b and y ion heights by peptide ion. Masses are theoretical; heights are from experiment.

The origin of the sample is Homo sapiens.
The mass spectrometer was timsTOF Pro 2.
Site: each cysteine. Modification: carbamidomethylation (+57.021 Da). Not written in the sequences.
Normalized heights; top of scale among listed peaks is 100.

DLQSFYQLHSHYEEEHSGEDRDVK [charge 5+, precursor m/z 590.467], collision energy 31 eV
(246.18) 66 (y2);
(361.21) 38 (y3);
(453.22) 50 (y8^2+);
(586.27) 62 (y10^2+);
(591.28) 69 (b5);
(632.34) 69 (y5);
(650.79) 100 (y11^2+);
(715.31) 72 (y12^2+);
(760.35) 41 (b12^2+);
(761.38) 19 (y6);
(796.84) 63 (y13^2+);
(818.40) 48 (y7);
(865.37) 76 (y14^2+);
(889.39) 43 (b14^2+);
(905.43) 27 (y8);
(908.89) 56 (y15^2+);
(977.42) 45 (y16^2+);
(1042.49) 62 (y9)

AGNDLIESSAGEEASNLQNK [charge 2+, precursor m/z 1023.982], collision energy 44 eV
(389.21) 49 (y3);
(471.22) 46 (b5);
(502.30) 45 (y4);
(584.30) 100 (b6);
(616.34) 34 (y5);
(703.37) 44 (y6);
(713.35) 40 (b7);
(774.41) 45 (y7);
(800.38) 38 (b8);
(887.41) 19 (b9);
(903.45) 27 (y8);
(958.45) 33 (b10);
(1015.47) 52 (b11);
(1032.50) 31 (y9);
(1089.52) 54 (y10);
(1144.51) 39 (b12);
(1160.55) 34 (y11);
(1247.59) 23 (y12);
(1334.62) 40 (y13);
(1344.59) 23 (b14);
(1463.66) 51 (y14);
(1658.75) 17 (b17)

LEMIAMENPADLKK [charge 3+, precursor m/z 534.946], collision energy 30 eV
(275.21) 48 (y2);
(336.21) 94 (y6^2+);
(388.29) 63 (y3);
(503.32) 52 (y4);
(558.30) 57 (b5);
(558.79) 59 (y10^2+);
(615.33) 62 (y11^2+);
(671.41) 77 (y6);
(680.85) 100 (y12^2+);
(785.45) 48 (y7);
(914.49) 52 (y8);
(1045.53) 58 (y9);
(1116.57) 56 (y10)

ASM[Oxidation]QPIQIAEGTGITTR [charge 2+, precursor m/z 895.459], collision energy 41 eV
(276.17) 100 (y2);
(306.11) 76 (b3);
(434.17) 7 (b4);
(547.32) 79 (y5);
(644.31) 72 (b6);
(648.37) 73 (y6);
(705.39) 90 (y7);
(772.37) 70 (b7);
(834.43) 45 (y8);
(885.45) 84 (b8);
(905.47) 37 (y9);
(956.49) 30 (b9);
(1018.55) 66 (y10);
(1356.75) 50 (y13)

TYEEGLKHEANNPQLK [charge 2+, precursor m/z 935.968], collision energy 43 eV
(394.16) 100 (b3);
(485.31) 95 (y4);
(599.35) 45 (y5);
(693.31) 69 (b6);
(821.40) 64 (b7);
(913.47) 94 (y8);
(1050.53) 73 (y9);
(1178.63) 51 (y10)

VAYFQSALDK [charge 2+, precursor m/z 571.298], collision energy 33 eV
(334.18) 20 (b3);
(375.22) 57 (y3);
(446.26) 48 (y4);
(533.29) 100 (y5);
(661.35) 62 (y6);
(808.42) 39 (y7);
(971.48) 88 (y8);
(1042.52) 42 (y9)

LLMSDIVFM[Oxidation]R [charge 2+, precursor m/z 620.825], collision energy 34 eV
(469.22) 65 (y3);
(560.27) 32 (b5);
(568.29) 55 (y4);
(681.38) 100 (y5);
(796.40) 46 (y6);
(883.43) 17 (y7);
(1014.47) 63 (y8)

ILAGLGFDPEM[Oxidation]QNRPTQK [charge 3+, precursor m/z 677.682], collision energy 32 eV
(227.18) 37 (b2);
(355.23) 67 (b4);
(468.32) 36 (b5);
(622.81) 39 (y10^2+);
(680.32) 61 (y11^2+);
(753.85) 90 (y12^2+);
(782.36) 100 (y13^2+);
(867.42) 48 (y15^2+);
(871.47) 52 (y7);
(902.94) 53 (y16^2+);
(959.48) 49 (y17^2+);
(1147.55) 36 (y9);
(1244.61) 41 (y10)

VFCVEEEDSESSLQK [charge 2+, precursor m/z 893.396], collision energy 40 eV
(275.17) 48 (y2);
(388.26) 35 (y3);
(407.17) 51 (b3);
(475.29) 100 (y4);
(506.24) 51 (b4);
(562.32) 21 (y5);
(635.29) 53 (b5);
(691.36) 24 (y6);
(764.33) 18 (b6);
(778.39) 28 (y7);
(893.37) 21 (b7);
(893.42) 35 (y8);
(1008.40) 20 (b8);
(1022.46) 30 (y9);
(1095.43) 9 (b9);
(1151.51) 23 (y10);
(1280.55) 21 (y11);
(1311.50) 12 (b11);
(1379.62) 17 (y12);
(1539.65) 29 (y13)

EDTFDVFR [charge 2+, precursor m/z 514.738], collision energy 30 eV
(322.19) 60 (y2);
(421.26) 57 (y3);
(536.28) 100 (y4);
(683.35) 30 (y5);
(784.40) 37 (y6);
(899.43) 38 (y7)